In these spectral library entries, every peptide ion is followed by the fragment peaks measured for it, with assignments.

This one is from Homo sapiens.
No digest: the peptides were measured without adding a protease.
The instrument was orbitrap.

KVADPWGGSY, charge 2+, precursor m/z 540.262
84.044 28
84.081 161 Imm-K-NH3
86.097 258
87.056 18
88.040 18 Imm-D
102.056 21
104.053 53
110.072 74
115.087 16
119.050 15
120.081 107
129.102 151
132.102 32
136.076 326 Imm-Y
143.118 15
145.061 14
155.118 17
159.092 33 Imm-W
165.055 128
171.150 18
182.081 311 y1
183.149 15
185.165 16
201.134 21
202.082 16 internal-GGS
217.082 16
223.108 27
233.096 19
251.104 44 y2-H2O
256.146 22 b5++
259.123 34
269.113 75 y2
284.140 48
299.208 17 b3
308.125 24 y3-H2O
319.140 18
343.692 16
365.145 28 y4-H2O
369.261 20
414.234 77 b4
485.216 15 internal-PWGGS
513.214 17
648.280 17 y6-H2O
663.423 25
666.288 24 y6
669.353 40
697.370 39 b6
729.406 23
754.386 22 b7
800.457 34
802.481 17
811.410 47 b8
819.518 28
832.417 36
833.409 18
867.455 24
880.432 17 b9-H2O
898.434 31 b9
920.514 32
931.517 50
931.548 64
966.518 216
1061.587 15
1079.608 999
Posterior probability: 0.99

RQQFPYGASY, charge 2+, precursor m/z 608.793
84.045 60 Imm-Q-NH3
84.081 203
86.097 255
101.072 58 Imm-Q
102.056 66
110.072 137
119.050 35
120.081 203 Imm-F
129.055 34
129.066 59 internal-GA
129.102 255
136.076 707 Imm-Y
145.123 37
159.076 62 internal-AS
165.055 287
165.077 63
171.078 42
182.082 999 y1
197.129 38
215.139 85
216.098 84 internal-GAS
218.332 62
219.113 75
223.108 189
233.129 116 internal-PY-CO
251.103 195 y2-H2O
261.124 49 internal-PY
267.117 38
269.114 779 y2
285.168 43 b2
318.145 122 internal-PYG
322.141 39 y3-H2O
323.085 72
324.159 96
341.093 298
342.170 385
359.102 115
360.181 64
369.262 128
379.162 84 y4-H2O
385.232 36 a3
389.183 62 internal-PYGA
413.226 206 b3
476.215 46 internal-PYGAS
487.201 121
532.299 376 a4
548.188 38
560.295 728 b4
647.170 91
657.276 88
657.347 82 b5
677.410 68
792.415 277 a6
820.411 338 b6
849.432 83 a7
877.433 666 b7
920.473 760 a8
923.394 68
948.465 743 b8
975.350 45
1007.506 186 a9
1017.486 63 b9-H2O
1035.496 212 b9
1215.583 399
Posterior probability: 0.99

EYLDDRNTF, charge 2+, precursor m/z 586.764
84.044 73 Imm-E-H2O
84.081 114
86.097 999 Imm-L/I
91.055 28
101.071 44
102.055 66 a1
120.081 371 Imm-F
129.102 93
136.076 810 Imm-Y
165.054 87
166.086 220 y1
182.081 146
207.113 29
229.117 69 internal-LD
235.106 42
247.107 399
249.159 48
265.118 712 a2
267.134 53 y2
275.101 89 b2-H2O
293.113 177 b2
408.153 29
416.153 29
417.652 93
439.240 42
450.106 27
452.162 72
472.620 58
487.165 32
499.128 28
533.136 42
537.279 126 y4
542.140 84
558.317 409
602.250 31
635.277 61 y5-NH3
652.305 468 y5
749.314 70 y6-H2O
750.309 137 y6-NH3
767.333 862 y6
774.347 28 b6-H2O
827.285 90
833.309 97
851.439 35
861.305 194
861.405 44
879.316 229
879.420 80
880.414 680 y7
888.387 178 b7-H2O
900.212 204
926.227 70
960.333 142
961.430 44
962.360 193
978.354 158
989.436 40 b8-H2O
990.342 471
990.452 27
1008.360 923
1066.261 193
1109.291 110
1154.390 104
1171.403 435
Posterior probability: 0.99

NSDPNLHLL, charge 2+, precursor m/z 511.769
72.081 230
84.045 98
84.081 123
86.097 999 Imm-L/I
87.056 440 a1
88.040 483 Imm-D
102.056 91
110.072 306 Imm-H
115.051 72
118.086 59
120.082 434
129.066 103
129.103 121
132.102 223 y1
136.076 476
155.082 108
157.061 238
165.055 89
166.087 57
167.045 51
173.092 76
182.082 200
183.113 48
184.072 144 b2-H2O
185.056 196 b2-NH3
201.124 91
202.083 556 b2
212.103 70 internal-PN
218.662 85
223.109 91
223.155 65 internal-LH-CO
240.061 47
245.186 88 y2
251.103 58
251.151 225 internal-LH
266.125 31
282.073 30
283.056 32
285.135 43
299.099 103 b3-H2O
300.084 104 b3-NH3
317.109 66 b3
325.187 60 internal-PNL
347.168 415
353.718 93 y6++
382.246 250 y3
393.187 63
434.254 101
462.245 297 internal-PNLH
495.329 61 y4
547.328 99
575.331 299 internal-PNLHL
577.271 112
609.370 76 y5
658.313 58
690.363 36
706.427 579 y6
727.274 68
743.333 30
773.342 35
812.351 29
821.449 29 y7
860.515 37
918.470 40
Posterior probability: 0.99